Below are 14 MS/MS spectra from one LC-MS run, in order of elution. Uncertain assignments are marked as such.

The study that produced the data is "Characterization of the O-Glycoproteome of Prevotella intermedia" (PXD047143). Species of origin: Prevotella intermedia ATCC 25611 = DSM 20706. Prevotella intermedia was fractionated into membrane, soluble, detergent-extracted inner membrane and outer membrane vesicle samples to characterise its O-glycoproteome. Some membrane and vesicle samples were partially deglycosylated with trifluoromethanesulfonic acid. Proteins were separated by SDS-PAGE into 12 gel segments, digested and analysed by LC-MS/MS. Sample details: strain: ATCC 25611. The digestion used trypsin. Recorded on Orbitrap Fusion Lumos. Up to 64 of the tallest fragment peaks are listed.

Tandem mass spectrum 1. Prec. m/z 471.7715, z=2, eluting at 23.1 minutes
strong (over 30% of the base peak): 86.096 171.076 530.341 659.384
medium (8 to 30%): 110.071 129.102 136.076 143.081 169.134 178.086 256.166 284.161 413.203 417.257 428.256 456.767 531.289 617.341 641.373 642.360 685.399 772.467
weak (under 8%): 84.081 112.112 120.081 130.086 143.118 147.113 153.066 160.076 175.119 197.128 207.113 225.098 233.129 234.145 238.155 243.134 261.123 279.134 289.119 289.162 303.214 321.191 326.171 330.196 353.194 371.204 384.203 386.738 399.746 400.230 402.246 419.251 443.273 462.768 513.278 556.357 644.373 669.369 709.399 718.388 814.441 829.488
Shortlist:
  (+26)-SGIEINRK [highly likely]
Bonds covered: 7 of 7
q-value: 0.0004
Protein match: Large ribosomal subunit protein bL20 (prlT, A0A0H5B4H1)
Neutral mass: 941.528 Da
Annotated peaks:
* 84.081 = immonium K-NH3
* 86.096 = immonium L/I
* 129.102 = y1-H2O
* 130.086 = y1-NH3
* 143.081 = a2
* 147.113 = y1
* 153.066 = b2-H2O
* 171.076 = b2
* 243.134 = internal-IE
* 256.166 = a3
* 284.161 = b3
* 303.214 = y2
* 321.191 = y5-H2O^2
* 330.196 = y5^2
* 386.738 = y6^2
* 400.230 = y3-NH3
* 413.203 = b4
* 417.257 = y3
* 462.768 = p-H2O^2
* 513.278 = internal-EINR
* 530.341 = y4
* 641.373 = y5-H2O
* 642.360 = y5-NH3
* 659.384 = y5
* 772.467 = y6
* 829.488 = y7

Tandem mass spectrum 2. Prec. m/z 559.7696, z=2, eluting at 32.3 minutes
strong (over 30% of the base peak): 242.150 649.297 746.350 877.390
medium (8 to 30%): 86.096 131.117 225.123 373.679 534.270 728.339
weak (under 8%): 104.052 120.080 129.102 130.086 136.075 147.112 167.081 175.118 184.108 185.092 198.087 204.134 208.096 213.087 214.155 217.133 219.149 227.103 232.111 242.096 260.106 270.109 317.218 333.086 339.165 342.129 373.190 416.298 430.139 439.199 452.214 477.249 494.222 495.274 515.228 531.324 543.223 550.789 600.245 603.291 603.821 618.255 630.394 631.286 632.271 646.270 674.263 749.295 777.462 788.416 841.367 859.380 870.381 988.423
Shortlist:
  IQMPN(deam)GC(cam)IGK [almost certain]
Formula: C46H79N13O15S2
Bonds covered: 8 of 9
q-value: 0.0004
Neutral mass: 1117.525 Da
Annotated peaks:
* 86.096 = immonium L/I
* 104.052 = immonium M
* 129.102 = y1-H2O
* 130.086 = y1-NH3
* 147.112 = y1
* 185.092 = internal-PN(deam)-CO
* 204.134 = y2
* 213.087 = internal-PN(deam)
* 214.155 = a2
* 225.123 = b2-NH3
* 232.111 = internal-QM-CO
* 242.150 = b2
* 260.106 = internal-QM
* 270.109 = internal-PN(deam)G
* 317.218 = y3
* 333.086 = internal-N(deam)GC(cam)
* 373.190 = b3
* 373.679 = y7^2
* 430.139 = internal-PN(deam)GC(cam)
* 439.199 = y8^2
* 477.249 = y4
* 534.270 = y5
* 543.223 = internal-PN(deam)GC(cam)I
* 600.245 = internal-PN(deam)GC(cam)IG
* 632.271 = y6-NH3
* 649.297 = y6
* 746.350 = y7
* 877.390 = y8
* 988.423 = y9-NH3

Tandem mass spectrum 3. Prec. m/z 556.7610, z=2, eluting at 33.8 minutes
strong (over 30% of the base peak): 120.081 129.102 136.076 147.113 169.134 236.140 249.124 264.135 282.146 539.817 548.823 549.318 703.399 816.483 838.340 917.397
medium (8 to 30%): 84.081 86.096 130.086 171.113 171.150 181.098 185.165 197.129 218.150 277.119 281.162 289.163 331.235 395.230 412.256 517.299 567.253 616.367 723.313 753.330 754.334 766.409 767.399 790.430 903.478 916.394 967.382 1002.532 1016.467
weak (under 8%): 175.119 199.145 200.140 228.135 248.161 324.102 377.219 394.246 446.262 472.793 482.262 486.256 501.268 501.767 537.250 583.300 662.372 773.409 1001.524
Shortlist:
  PVYWYDNR [more likely than not]
Neutral mass: 1111.507 Da
Annotated peaks:
* 136.076 = immonium Y
* 169.134 = a2
* 175.119 = y1
* 197.129 = b2
* 289.163 = y2
* 567.253 = y4
* 753.330 = y5
* 916.394 = y6

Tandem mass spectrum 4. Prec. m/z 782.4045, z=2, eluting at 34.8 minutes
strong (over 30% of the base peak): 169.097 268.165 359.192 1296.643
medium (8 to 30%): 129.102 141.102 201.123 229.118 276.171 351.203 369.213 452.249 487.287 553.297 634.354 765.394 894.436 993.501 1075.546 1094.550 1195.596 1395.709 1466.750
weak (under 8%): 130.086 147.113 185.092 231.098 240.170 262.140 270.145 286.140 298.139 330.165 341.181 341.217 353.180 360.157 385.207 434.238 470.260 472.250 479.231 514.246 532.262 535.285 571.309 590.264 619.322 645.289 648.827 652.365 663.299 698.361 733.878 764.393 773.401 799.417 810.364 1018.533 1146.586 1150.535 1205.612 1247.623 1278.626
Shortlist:
  PAVTTTVEMFKPDK [almost certain]
Formula: C70H114N16O22S
Bonds covered: 13 of 13
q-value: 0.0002
Neutral mass: 1562.794 Da
Annotated peaks:
* 129.102 = y1-H2O
* 130.086 = y1-NH3
* 141.102 = a2
* 147.113 = y1
* 169.097 = b2
* 201.123 = internal-VT
* 229.118 = internal-VE
* 240.170 = a3
* 262.140 = y2
* 268.165 = b3
* 276.171 = internal-FK
* 330.165 = internal-TVE
* 341.181 = y3-H2O
* 341.217 = a4
* 351.203 = b4-H2O
* 359.192 = y3
* 360.157 = internal-VEM
* 369.213 = b4
* 452.249 = b5-H2O
* 470.260 = b5
* 487.287 = y4
* 553.297 = b6-H2O
* 571.309 = b6
* 634.354 = y5
* 648.827 = y11^2
* 652.365 = b7-H2O
* 698.361 = y12^2
* 733.878 = y13^2
* 765.394 = y6
* 773.401 = p-H2O^2
* 799.417 = b8
* 894.436 = y7
* 993.501 = y8
* 1094.550 = y9
* 1195.596 = y10
* 1205.612 = b11
* 1278.626 = y11-H2O
* 1296.643 = y11
* 1395.709 = y12
* 1466.750 = y13

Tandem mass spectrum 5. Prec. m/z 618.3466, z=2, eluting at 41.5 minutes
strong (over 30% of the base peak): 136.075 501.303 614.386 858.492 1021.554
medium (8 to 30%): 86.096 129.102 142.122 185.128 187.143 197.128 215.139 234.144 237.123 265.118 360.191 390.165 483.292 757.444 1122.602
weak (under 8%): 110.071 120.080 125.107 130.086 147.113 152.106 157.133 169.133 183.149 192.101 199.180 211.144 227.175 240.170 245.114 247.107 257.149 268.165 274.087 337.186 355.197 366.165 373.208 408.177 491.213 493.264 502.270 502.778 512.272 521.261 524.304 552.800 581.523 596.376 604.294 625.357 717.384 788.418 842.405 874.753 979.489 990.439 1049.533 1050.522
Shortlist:
  LTYTE(me)LPGISK [highly likely]
Formula: C57H94N12O18
Bonds covered: 8 of 10
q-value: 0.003
Neutral mass: 1234.679 Da
Annotated peaks:
* 86.096 = immonium L/I
* 129.102 = y1-H2O
* 130.086 = y1-NH3
* 136.075 = immonium Y
* 147.113 = y1
* 183.149 = internal-LP-CO
* 187.143 = a2
* 197.128 = b2-H2O
* 211.144 = internal-LP
* 215.139 = b2
* 234.144 = y2
* 237.123 = internal-TY-CO
* 245.114 = internal-TE(me)
* 247.107 = internal-TY-H2O
* 257.149 = internal-E(me)L
* 265.118 = internal-TY
* 268.165 = internal-LPG
* 355.197 = internal-PGIS
* 360.191 = b3-H2O
* 366.165 = internal-TYT
* 390.165 = internal-YTE(me)-H2O
* 408.177 = internal-YTE(me)
* 483.292 = y5-H2O
* 501.303 = y5
* 521.261 = internal-YTE(me)L
* 552.800 = y10-H2O^2
* 596.376 = y6-H2O
* 604.294 = b5-H2O
* 614.386 = y6
* 717.384 = b6-H2O
* 757.444 = y7
* 858.492 = y8
* 1021.554 = y9
* 1122.602 = y10

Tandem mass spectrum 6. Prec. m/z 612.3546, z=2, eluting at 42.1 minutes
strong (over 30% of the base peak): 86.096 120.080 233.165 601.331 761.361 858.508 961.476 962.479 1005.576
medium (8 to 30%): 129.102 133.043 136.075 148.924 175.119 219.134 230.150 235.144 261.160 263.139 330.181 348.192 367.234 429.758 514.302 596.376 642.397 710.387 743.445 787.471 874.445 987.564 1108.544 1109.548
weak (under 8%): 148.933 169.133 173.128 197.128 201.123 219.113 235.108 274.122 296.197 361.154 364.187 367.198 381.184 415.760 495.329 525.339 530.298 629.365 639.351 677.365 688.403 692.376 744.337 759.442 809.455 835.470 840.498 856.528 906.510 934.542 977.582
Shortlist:
  YVTKPVVAFIS [almost certain]
Formula: C60H94N12O15
Bonds covered: 6 of 10
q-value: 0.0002
Protein match: Succinate--CoA ligase [ADP-forming] subunit alpha (sucD, A0A0H5B3L8)
Neutral mass: 1222.695 Da
Annotated peaks:
* 86.096 = immonium L/I
* 120.080 = immonium F
* 136.075 = immonium Y
* 169.133 = internal-PV-CO
* 197.128 = internal-PV
* 201.123 = y2-H2O
* 219.113 = internal-AF
* 219.134 = y2
* 230.150 = internal-TK
* 233.165 = internal-FI-CO
* 235.144 = a2
* 261.160 = internal-FI
* 263.139 = b2
* 296.197 = internal-PVV
* 348.192 = y3-H2O
* 364.187 = b3
* 367.234 = internal-PVVA
* 429.758 = b8^2
* 514.302 = internal-PVVAF
* 688.403 = b6
* 787.471 = b7
* 840.498 = b8-H2O
* 858.508 = b8
* 977.582 = a9
* 987.564 = b9-H2O
* 1005.576 = b9

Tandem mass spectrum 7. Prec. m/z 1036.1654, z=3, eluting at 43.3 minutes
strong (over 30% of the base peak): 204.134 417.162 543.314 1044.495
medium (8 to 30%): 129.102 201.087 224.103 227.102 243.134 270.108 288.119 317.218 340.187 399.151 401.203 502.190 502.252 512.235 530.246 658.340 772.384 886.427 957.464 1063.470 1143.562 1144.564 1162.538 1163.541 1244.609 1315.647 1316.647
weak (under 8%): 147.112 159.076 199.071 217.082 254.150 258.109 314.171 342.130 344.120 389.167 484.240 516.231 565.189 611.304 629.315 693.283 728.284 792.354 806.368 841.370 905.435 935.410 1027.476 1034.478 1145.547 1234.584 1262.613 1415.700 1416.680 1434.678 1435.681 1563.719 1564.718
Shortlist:
  ESAEIVGDNYDKIEQVATVSANNDPEIGK selected as M+1 [highly likely]
Formula: C131H209N35O52
Bonds covered: 19 of 28
Neutral mass: 3105.474 Da (M+1 peak)
Annotated peaks:
* 129.102 = y1-H2O
* 147.112 = y1
* 159.076 = internal-SA
* 199.071 = b2-H2O
* 201.087 = internal-AE
* 204.134 = y2
* 217.082 = b2
* 227.102 = internal-PE
* 243.134 = internal-EI
* 258.109 = internal-EQ
* 270.108 = b3-H2O
* 288.119 = b3
* 314.171 = internal-AEI
* 317.218 = y3
* 340.187 = internal-PEI
* 342.130 = internal-DPE
* 344.120 = internal-NND
* 389.167 = a4
* 399.151 = b4-H2O
* 401.203 = internal-SAEI
* 417.162 = b4
* 502.252 = a5
* 512.235 = b5-H2O
* 530.246 = b5
* 543.314 = y5
* 611.304 = b6-H2O
* 629.315 = b6
* 658.340 = y6
* 772.384 = y7
* 886.427 = y8
* 957.464 = y9
* 1027.476 = y10-NH3
* 1044.495 = y10
* 1143.562 = y11
* 1144.564 = y21-NH3^2
* 1244.609 = y12
* 1315.647 = y13
* 1316.647 = y13 13C
* 1434.678 = b13
* 1435.681 = b13 13C
* 1563.719 = b14
* 1564.718 = b14 13C

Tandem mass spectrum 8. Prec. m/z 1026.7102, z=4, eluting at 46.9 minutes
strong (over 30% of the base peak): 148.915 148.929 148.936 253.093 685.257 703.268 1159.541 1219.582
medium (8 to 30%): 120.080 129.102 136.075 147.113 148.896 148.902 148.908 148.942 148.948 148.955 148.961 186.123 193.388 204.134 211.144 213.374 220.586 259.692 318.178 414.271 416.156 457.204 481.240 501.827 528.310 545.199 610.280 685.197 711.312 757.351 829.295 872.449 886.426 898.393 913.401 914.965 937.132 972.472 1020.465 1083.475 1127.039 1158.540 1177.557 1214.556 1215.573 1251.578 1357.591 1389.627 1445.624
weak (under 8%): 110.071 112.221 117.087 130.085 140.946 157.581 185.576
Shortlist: none found
Neutral mass: 4102.812 Da

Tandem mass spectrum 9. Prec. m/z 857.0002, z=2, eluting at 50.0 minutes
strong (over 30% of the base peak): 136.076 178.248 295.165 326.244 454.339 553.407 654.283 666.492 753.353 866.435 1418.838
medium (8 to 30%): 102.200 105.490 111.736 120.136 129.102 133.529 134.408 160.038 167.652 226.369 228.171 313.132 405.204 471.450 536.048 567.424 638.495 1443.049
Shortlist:
  KVLLVLPEAQNNVYL [highly likely]
Formula: C80H133N19O22
Bonds covered: 5 of 14
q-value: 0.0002
Protein match: Large ribosomal subunit protein uL4 (rplD, A0A0S3UJA6)
Neutral mass: 1711.986 Da
Annotated peaks:
* 136.076 = immonium Y
* 228.171 = b2
* 295.165 = y2
* 326.244 = internal-VLL
* 454.339 = b4
* 553.407 = b5
* 638.495 = a6
* 654.283 = internal-PEAQNN
* 666.492 = b6
* 1418.838 = b13

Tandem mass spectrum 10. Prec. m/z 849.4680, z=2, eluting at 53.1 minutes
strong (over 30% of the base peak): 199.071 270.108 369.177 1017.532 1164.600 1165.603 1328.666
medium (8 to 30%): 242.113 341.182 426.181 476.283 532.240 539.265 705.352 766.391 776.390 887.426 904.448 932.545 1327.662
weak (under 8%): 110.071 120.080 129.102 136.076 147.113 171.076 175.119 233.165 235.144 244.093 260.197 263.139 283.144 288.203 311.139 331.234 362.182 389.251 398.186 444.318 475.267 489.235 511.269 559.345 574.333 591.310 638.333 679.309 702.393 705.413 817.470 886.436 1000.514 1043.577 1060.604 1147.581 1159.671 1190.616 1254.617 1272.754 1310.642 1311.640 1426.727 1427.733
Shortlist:
  (fo)-M(ox)IHLVQPYIDIALK [less likely]
Neutral mass: 1696.921 Da
Annotated peaks:
* 110.071 = immonium H
* 129.102 = y1-H2O
* 136.076 = immonium Y
* 147.113 = y1
* 260.197 = y2
* 331.234 = y3
* 362.182 = b3-CH4SO
* 398.186 = a3
* 426.181 = b3
* 444.318 = y4
* 475.267 = b4-CH4SO
* 511.269 = a4
* 539.265 = b4
* 559.345 = y5
* 574.333 = b5-CH4SO
* 638.333 = b5
* 702.393 = b6-CH4SO
* 705.413 = y12^2
* 766.391 = b6
* 817.470 = p-CH4SO^2
* 932.545 = y8
* 1043.577 = y9-NH3
* 1060.604 = y9
* 1159.671 = y10
* 1190.616 = b10-CH4SO
* 1254.617 = b10
* 1272.754 = y11

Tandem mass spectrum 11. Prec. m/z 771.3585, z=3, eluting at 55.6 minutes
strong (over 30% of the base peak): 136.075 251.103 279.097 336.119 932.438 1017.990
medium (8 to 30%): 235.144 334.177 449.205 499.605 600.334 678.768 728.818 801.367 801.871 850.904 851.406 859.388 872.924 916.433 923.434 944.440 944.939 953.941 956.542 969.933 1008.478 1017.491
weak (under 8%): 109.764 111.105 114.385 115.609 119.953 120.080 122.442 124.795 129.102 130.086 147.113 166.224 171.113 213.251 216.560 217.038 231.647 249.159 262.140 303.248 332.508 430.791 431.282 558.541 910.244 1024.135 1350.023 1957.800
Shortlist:
  DYGLYVYVTEDGLVSPQIDK plus a calcium ion in place of two protons (+37.947 Da), site not determined [less likely]
  DYGLYVYVTEDGIVSPQIDK, carrying a calcium ion in place of two protons (+37.947 Da) at an undetermined site [less likely]
Leucine and isoleucine cannot be told apart here.
Neutral mass: 2311.054 Da
Annotated peaks for the leading candidate:
* 129.102 = y1-H2O
* 130.086 = y1-NH3
* 136.075 = immonium Y
* 147.113 = y1
* 171.113 = internal-GL
* 251.103 = a2
* 262.140 = y2
* 279.097 = b2
* 334.177 = internal-YGL
* 336.119 = b3
* 449.205 = b4
* 600.334 = y5
* 801.367 = y14^2
* 801.871 = y14^2 13C
* 850.904 = y15^2
* 851.406 = y15^2 13C
* 923.434 = y16-H2O^2
* 932.438 = y16^2
* 956.542 = y9
* 1008.478 = y18-H2O^2
* 1017.491 = y18^2
* 1017.990 = y18^2 13C

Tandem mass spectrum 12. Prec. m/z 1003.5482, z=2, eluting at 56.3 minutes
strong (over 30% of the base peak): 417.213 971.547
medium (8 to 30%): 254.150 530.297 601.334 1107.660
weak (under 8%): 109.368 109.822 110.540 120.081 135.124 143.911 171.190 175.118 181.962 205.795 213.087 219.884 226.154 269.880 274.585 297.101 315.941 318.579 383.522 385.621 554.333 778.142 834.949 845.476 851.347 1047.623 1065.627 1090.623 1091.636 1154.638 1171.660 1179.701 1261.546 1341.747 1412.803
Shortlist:
  (+26)-INYLAYAPEIAAVM(ox)LRR [about even]
Neutral mass: 2005.082 Da
Annotated peaks:
* 175.118 = y1
* 226.154 = a2
* 254.150 = b2
* 417.213 = b3
* 530.297 = b4
* 601.334 = b5
* 971.547 = p-CH4SO^2
* 1107.660 = y10-CH4SO
* 1154.638 = y10-NH3
* 1171.660 = y10
* 1412.803 = y13-CH4SO

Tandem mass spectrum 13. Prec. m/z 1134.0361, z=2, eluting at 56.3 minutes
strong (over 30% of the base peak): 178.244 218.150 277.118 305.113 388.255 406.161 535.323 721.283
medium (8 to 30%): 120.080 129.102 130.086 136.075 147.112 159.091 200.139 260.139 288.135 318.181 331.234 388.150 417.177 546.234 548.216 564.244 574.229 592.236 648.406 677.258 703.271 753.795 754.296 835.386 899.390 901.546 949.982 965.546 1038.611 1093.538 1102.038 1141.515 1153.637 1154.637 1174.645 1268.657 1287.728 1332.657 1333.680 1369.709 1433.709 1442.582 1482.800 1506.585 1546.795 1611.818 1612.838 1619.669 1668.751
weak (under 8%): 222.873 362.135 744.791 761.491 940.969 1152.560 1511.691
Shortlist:
  (+26)-YDTWELTDDHGM(ox)LIFGIAK [highly likely]
Bonds covered: 14 of 18
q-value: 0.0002
Neutral mass: 2266.058 Da
Annotated peaks:
* 120.080 = immonium F
* 129.102 = y1-H2O
* 130.086 = y1-NH3
* 136.075 = immonium Y
* 147.112 = y1
* 159.091 = immonium W
* 200.139 = y2-H2O
* 218.150 = y2
* 260.139 = internal-TW-CO
* 277.118 = a2
* 288.135 = internal-TW
* 305.113 = b2
* 318.181 = internal-IFG
* 331.234 = y3
* 388.150 = b3-H2O
* 388.255 = y4
* 406.161 = b3
* 417.177 = internal-TWE
* 535.323 = y5
* 564.244 = a4
* 574.229 = b4-H2O
* 592.236 = b4
* 648.406 = y6
* 703.271 = b5-H2O
* 721.283 = b5
* 744.791 = b12-H2O^2
* 753.795 = b12^2
* 754.296 = b12^2 13C
* 761.491 = y7
* 901.546 = y9-CH4SO
* 965.546 = y9
* 1038.611 = y10-CH4SO
* 1102.038 = p-CH4SO^2
* 1153.637 = y11-CH4SO
* 1154.637 = y11-CH4SO 13C
* 1268.657 = y12-CH4SO
* 1332.657 = y12
* 1369.709 = y13-CH4SO
* 1433.709 = y13
* 1442.582 = b12-CH4SO
* 1482.800 = y14-CH4SO
* 1506.585 = b12
* 1546.795 = y14
* 1619.669 = b13
* 1668.751 = b14-CH4SO

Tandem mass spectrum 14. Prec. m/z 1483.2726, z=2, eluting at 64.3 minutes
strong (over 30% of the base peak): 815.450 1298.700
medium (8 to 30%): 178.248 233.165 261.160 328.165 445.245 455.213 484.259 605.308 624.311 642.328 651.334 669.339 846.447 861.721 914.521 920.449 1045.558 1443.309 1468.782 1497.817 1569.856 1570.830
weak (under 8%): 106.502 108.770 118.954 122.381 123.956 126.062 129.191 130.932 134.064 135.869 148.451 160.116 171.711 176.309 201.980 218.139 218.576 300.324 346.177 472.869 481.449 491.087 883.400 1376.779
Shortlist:
  FLSQPFTVAEQFTGIPGVMVPIEDTIK selected as M+1 [highly likely]
Formula: C138H214N30O40S
Bonds covered: 7 of 26
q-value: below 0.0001
Protein match: ATP synthase subunit beta (atpD, A0A0H5B424)
Neutral mass: 2964.531 Da (M+1 peak)
Annotated peaks:
* 233.165 = a2
* 261.160 = b2
* 328.165 = internal-PFT-H2O
* 346.177 = internal-PFT
* 445.245 = internal-PFTV
* 455.213 = internal-PIED
* 484.259 = internal-PGVMV
* 605.308 = y5
* 815.450 = y7
* 914.521 = y8
* 1045.558 = y9
* 1298.700 = y12
* 1569.856 = y15